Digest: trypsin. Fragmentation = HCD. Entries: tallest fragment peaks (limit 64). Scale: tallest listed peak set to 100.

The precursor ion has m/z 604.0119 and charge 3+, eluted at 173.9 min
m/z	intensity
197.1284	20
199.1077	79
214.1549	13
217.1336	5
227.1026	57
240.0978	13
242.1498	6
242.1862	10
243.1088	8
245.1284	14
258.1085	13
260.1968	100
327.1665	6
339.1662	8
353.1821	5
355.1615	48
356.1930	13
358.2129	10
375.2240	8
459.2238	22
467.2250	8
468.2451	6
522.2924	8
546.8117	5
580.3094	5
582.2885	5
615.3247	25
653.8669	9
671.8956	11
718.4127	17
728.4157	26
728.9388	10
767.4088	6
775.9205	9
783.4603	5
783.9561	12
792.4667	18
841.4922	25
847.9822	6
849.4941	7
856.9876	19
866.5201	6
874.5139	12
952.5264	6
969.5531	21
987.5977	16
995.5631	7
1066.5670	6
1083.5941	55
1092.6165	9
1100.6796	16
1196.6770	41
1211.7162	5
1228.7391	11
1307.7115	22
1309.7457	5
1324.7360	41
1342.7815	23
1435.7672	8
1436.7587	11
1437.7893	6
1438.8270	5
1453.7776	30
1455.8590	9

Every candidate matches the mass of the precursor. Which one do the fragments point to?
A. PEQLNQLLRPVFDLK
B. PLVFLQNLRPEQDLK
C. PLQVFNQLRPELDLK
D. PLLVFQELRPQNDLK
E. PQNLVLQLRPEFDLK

Option: A; peptide: PEQLNQLLRPVFDLK. Count the b and y ions that match: 20 for A, 5 for B, 5 for C, 5 for D and 6 for E.

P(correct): 0.99
Explained peaks: y2 = 260.1968, y3 = 375.2240, y4 = 522.2924, y6 = 718.4127, y7 = 874.5139, y8 = 987.5977, y9 = 1100.6796, y10 = 1228.7391, y11 = 1342.7815, y11(2+) = 671.8956, y12 = 1455.8590, y13(2+) = 792.4667, y14(2+) = 856.9876, b2 = 227.1026, b3 = 355.1615, b4 = 468.2451, b5 = 582.2885, b9 = 1092.6165, b9(2+) = 546.8117, b13(2+) = 775.9205, y2-H2O = 242.1862, y10-NH3 = 1211.7162, y13-H2O(2+) = 783.4603, y13-NH3(2+) = 783.9561, y14-H2O(2+) = 847.9822, b13-NH3(2+) = 767.4088, a2 = 199.1077, a3 = 327.1665, int PV = 197.1284, int QL-CO = 214.1549, int EQ-H2O = 240.0978, int QL = 242.1498, int NQ = 243.1088, int EQ = 258.1085, int QLN = 356.1930, int PVFD = 459.2238